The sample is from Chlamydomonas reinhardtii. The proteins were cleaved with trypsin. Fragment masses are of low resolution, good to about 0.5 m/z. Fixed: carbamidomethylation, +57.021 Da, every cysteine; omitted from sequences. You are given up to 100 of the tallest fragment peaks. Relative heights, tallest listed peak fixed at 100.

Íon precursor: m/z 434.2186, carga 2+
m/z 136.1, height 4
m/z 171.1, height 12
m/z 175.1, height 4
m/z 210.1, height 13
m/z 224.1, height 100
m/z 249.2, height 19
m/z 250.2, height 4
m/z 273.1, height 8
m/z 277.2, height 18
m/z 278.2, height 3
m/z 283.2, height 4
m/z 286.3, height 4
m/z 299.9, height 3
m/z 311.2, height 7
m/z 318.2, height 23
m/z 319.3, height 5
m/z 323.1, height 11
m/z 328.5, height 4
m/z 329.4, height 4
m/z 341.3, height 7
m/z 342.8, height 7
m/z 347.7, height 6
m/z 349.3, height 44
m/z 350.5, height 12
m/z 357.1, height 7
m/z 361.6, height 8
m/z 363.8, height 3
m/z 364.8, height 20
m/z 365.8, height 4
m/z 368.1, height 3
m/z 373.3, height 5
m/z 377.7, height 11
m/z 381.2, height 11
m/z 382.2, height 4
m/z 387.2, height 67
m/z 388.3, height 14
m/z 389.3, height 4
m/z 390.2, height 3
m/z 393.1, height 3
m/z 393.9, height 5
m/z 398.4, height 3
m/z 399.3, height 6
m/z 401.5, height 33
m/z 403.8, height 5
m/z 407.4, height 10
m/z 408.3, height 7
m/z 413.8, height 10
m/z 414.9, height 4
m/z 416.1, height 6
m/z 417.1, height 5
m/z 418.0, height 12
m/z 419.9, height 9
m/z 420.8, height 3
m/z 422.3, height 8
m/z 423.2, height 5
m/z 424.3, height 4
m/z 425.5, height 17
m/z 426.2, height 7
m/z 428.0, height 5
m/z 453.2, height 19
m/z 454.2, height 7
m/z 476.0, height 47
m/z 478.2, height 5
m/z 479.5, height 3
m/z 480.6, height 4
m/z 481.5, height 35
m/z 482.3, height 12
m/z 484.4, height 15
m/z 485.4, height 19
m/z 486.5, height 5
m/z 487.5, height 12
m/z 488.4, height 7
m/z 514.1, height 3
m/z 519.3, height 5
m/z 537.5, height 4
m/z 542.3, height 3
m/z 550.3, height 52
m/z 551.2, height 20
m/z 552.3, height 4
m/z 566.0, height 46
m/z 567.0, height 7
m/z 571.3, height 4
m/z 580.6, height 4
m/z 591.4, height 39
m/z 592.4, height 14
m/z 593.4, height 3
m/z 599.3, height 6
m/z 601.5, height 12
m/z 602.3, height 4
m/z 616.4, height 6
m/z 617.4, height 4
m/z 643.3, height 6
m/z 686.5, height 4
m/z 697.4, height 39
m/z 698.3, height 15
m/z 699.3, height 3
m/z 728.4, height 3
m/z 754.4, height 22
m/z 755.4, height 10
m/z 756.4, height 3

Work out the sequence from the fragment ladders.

Neutral precursor mass: 866.423 Da, from m/z 434.2186 at charge 2+.

The y ions, taken from the C-terminus, build up from water plus a proton (19.018):
y1 175.1: +156.1 = R
y3 387.2: +212.1 = a gap that fits D + P, or L/I + V (order open)
y4 550.3: +163.1 = Y
y5 697.4: +147.1 = F
y6 754.4: +57.0 = G
The last y ion falls 113.0 short of MH+, which corresponds to L/I

b ions, from the N-terminus, starting at a proton (1.007):
b2 171.1: +170.1 = a gap that fits A + V, or G + L/I (order open)
b3 318.2: +147.1 = F

Sequence with mass gaps: LGFY[212.1]R. I and L are not distinguished.

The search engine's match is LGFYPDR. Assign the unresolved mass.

212.1: PD, 212.080 by calculation
Total: 866.429 Da calculated, 866.423 Da from the precursor.

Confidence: probable
Annotation:
387.2  y3+
550.3  y4+
349.3  y5++
697.4  y5+
318.2  b3+
754.4  y6+
551.2  y4+ 13C
453.2  a4+
425.5  p-H2O++
698.3  y5+ 13C
388.3  y3+ 13C
171.1  b2+
377.7  y6++
755.4  y6+ 13C
273.1  y2-NH3+
175.1  y1+
136.1  immonium Y